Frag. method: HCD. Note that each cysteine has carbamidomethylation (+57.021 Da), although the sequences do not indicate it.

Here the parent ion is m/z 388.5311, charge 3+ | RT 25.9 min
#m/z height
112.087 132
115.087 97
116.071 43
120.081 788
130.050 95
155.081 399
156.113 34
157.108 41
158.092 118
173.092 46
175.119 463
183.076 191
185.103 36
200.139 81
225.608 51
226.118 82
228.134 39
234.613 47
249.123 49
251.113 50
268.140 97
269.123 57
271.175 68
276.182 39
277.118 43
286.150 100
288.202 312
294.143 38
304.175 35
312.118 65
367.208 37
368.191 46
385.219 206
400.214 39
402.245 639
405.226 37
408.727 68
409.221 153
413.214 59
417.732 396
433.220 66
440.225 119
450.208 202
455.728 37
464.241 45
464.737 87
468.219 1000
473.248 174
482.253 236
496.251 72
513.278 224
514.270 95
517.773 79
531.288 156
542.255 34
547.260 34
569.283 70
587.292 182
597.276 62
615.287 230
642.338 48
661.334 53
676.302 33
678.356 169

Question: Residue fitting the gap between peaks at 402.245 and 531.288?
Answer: It works out to 129.043, which fits glutamate (E) (residue mass 129.043).

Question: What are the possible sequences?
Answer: EAERFENLR
Probability: 0.99
Alternative assignments: n/a

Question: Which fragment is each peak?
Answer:
- 112.087: immonium R-NH3
- 120.081: immonium F
- 157.108: y1-H2O
- 158.092: y1-NH3
- 173.092: a2
- 175.119: y1
- 183.076: b2-H2O
- 200.139: internal NL-CO
- 228.134: internal NL
- 234.613: b4-H2O^2
- 249.123: internal FE-CO
- 268.140: internal ER-H2O
- 271.175: y2-NH3
- 276.182: internal RF-CO
- 277.118: internal FE
- 286.150: internal ER
- 288.202: y2
- 304.175: internal RF
- 312.118: b3-H2O
- 385.219: y3-NH3
- 402.245: y3
- 408.727: y6-H2O^2
- 409.221: y6-NH3^2
- 417.732: y6^2
- 433.220: internal ERF
- 468.219: b4-H2O
- 473.248: y7-H2O^2
- 482.253: y7^2
- 513.278: y4-H2O
- 517.773: y8^2
- 531.288: y4
- 547.260: internal RFEN
- 615.287: b5-H2O
- 661.334: y5-NH3
- 678.356: y5

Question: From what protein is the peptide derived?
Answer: Serine--tRNA ligase, cytoplasmic (SARS1, P49591), residues 125 to 133.